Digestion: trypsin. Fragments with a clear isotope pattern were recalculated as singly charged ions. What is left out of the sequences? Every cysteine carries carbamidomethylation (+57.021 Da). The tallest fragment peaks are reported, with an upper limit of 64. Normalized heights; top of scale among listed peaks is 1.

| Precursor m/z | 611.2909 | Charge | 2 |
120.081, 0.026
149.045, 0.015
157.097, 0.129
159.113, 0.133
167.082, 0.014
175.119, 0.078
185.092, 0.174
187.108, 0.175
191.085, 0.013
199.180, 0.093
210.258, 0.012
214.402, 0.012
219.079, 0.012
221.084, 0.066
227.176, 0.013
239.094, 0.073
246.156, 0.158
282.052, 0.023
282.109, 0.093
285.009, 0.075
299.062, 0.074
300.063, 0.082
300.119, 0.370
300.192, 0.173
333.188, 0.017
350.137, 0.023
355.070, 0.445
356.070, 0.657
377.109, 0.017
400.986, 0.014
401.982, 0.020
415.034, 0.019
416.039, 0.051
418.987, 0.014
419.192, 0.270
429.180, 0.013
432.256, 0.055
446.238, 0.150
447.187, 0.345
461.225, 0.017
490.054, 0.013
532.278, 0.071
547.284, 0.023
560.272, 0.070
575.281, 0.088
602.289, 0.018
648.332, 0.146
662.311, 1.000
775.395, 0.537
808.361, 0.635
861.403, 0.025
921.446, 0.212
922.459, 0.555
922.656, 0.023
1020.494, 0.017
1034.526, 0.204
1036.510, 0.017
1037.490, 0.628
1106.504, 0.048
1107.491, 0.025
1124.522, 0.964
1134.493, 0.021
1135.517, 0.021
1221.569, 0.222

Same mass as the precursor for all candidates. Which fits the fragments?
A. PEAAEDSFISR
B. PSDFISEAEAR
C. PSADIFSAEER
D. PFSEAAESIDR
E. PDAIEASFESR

The answer is B.

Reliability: 0.99
Peaks accounted for: 175.119 is y1 | 246.156 is y2 | 446.238 is y4 | 575.281 is y5 | 662.311 is y6 | 775.395 is y7 | 922.459 is y8 | 1037.490 is y9 | 1124.522 is y10 | 185.092 is b2 | 300.119 is b3 | 447.187 is b4 | 560.272 is b5 | 1106.504 is y10-H2O | 1107.491 is y10-NH3 | 167.082 is b2-H2O | 282.109 is b3-H2O | 429.180 is b4-H2O | 157.097 is a2 | 419.192 is a4 | 532.278 is a5 | 602.289 is p-H2O²⁺ | 1221.569 is p | 350.137 is int(SDF) | 120.081 is imm F